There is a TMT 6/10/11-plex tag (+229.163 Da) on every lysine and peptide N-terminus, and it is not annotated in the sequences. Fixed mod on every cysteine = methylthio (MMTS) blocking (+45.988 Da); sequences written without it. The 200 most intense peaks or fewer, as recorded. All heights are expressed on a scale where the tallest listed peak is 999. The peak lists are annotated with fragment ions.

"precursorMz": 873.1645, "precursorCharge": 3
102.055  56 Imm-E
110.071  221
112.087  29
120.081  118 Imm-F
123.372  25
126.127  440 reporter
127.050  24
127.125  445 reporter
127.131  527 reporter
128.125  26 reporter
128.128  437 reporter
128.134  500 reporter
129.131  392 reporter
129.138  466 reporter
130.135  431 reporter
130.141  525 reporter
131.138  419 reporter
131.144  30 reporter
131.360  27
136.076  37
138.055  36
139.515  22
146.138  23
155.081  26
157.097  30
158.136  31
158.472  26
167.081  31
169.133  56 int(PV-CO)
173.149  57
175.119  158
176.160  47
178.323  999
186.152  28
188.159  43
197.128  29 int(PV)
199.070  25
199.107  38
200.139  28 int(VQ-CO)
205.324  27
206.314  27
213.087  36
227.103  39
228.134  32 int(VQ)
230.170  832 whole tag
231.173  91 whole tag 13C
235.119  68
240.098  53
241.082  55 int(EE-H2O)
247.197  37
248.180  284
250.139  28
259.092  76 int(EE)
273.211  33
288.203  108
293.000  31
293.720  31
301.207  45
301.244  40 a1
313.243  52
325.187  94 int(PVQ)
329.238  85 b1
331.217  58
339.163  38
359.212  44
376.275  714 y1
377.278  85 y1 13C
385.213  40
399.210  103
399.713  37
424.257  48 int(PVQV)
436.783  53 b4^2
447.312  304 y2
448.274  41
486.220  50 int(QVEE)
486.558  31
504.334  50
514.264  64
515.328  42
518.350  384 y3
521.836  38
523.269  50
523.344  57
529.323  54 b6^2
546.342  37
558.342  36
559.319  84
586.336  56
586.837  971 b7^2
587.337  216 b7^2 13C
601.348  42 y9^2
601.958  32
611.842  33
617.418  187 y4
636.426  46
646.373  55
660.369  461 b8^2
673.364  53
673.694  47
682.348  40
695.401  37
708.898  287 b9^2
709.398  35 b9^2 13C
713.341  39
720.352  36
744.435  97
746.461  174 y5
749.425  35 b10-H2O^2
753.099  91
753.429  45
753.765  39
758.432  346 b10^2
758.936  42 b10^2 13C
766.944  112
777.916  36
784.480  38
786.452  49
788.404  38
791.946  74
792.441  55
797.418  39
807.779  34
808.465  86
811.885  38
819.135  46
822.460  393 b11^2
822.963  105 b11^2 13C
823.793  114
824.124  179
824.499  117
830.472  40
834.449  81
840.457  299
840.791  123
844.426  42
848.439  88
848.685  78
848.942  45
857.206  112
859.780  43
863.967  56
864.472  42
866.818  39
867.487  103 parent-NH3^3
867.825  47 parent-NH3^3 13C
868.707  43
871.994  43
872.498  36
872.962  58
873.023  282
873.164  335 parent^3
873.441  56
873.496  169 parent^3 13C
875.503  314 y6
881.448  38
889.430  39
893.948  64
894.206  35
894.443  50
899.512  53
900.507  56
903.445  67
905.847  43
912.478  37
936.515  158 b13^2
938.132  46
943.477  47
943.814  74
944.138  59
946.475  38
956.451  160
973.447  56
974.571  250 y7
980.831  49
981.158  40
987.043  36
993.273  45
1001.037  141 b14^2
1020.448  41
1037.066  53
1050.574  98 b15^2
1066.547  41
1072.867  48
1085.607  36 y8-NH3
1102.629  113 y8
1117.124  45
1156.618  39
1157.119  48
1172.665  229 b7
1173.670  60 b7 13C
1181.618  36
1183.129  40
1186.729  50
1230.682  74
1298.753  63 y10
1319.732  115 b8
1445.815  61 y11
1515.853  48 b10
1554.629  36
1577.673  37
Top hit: VGKEGQDFPVQVEEVAAK
Confidence: very strong
Mods: only the fixed ones
Formula: C109[13C]12H196N25[15N]3O35
Theoretical neutral mass: 2616.4732 Da
Error: -0.6 ppm
Explained intensity: 60%
Backbone bonds with an ion: 14 of 17
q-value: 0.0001
Protein: Obscurin (Obscn, A2AAJ9)
Position in protein: 2226-2243
Precursor neutral mass: 2616.472 Da
Order not fixed by the main ion series: G2-E4, G5-Q6

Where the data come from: Sample source (organism): Mus musculus. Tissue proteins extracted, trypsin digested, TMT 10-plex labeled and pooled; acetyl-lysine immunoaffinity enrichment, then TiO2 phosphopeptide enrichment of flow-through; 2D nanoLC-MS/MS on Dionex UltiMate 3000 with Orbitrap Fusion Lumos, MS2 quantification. Conditions of this sample: strain: C57BL/6J; material: quadriceps muscle; extract: TiO2 phosphopeptide enrichment (acetyl-lysine flow-through); sex: male; mixed groups: young, aged, aged + Corylin, pooled reference. The protease used was trypsin. Data acquired on Orbitrap Fusion Lumos.